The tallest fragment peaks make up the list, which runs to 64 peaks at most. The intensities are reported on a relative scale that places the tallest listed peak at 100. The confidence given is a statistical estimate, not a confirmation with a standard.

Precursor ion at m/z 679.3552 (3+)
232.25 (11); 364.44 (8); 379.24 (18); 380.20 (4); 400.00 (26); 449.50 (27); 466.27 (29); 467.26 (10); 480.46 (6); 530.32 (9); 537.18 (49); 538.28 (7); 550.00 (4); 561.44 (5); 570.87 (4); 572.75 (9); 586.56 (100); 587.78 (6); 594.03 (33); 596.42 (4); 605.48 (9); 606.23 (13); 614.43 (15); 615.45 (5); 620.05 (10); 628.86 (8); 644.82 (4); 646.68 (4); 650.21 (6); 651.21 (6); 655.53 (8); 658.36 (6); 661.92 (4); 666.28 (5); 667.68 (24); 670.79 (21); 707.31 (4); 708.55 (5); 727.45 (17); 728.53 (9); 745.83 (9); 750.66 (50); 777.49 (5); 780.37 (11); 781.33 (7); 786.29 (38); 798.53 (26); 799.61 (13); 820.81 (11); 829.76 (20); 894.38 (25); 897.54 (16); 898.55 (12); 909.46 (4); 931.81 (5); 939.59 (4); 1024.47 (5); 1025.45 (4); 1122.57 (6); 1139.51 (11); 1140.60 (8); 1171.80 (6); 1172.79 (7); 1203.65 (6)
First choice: [TMT6plex]-AISLLAVDDENEASFGR - 99%
Calculated mass: 2035.0425 Da | Mass error: +0.6 ppm | Explained intensity: 55% | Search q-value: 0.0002 | Residues whose order the peaks leave open: A1-L4, G16-R17
Assignments: 232.25 [y(2)] | 379.24 [y(3)] | 380.20 [y(3) M+1] | 400.00 [b(6)^2] | 449.50 [b(7)^2] | 466.27 [y(4)] | 467.26 [y(4) M+1] | 537.18 [y(5)] | 538.28 [y(5) M+1] | 596.42 [b(4)-H2O] | 614.43 [b(4)] | 615.45 [b(4) M+1] | 620.05 [y(11)^2 or b(10)-H2O^2] | 628.86 [b(10)^2] | 655.53 [y(12)^2] | 666.28 [y(6)] | 727.45 [b(5)] | 728.53 [b(5) M+1] | 750.66 [b(12)^2] | 780.37 [y(7)] | 781.33 [y(7) M+1] | 786.29 [b(13)^2] | 798.53 [b(6)] | 799.61 [b(6) M+1] | 829.76 [b(14)^2] | 897.54 [b(7)] | 909.46 [y(8)] | 1024.47 [y(9)] | 1139.51 [y(10)] | 1140.60 [y(10) M+1]

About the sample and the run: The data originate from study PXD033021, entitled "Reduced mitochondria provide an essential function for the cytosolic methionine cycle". The sample was taken from Paratrimastix pyriformis. Sample details: material: cells; tmt channels: differential centrifugation subcellular fractions (LOPIT). The proteins had been digested by trypsin. Fragment spectra were generated by CID and measured on Orbitrap Fusion. The fragment scans are low resolution (about ±0.5 m/z).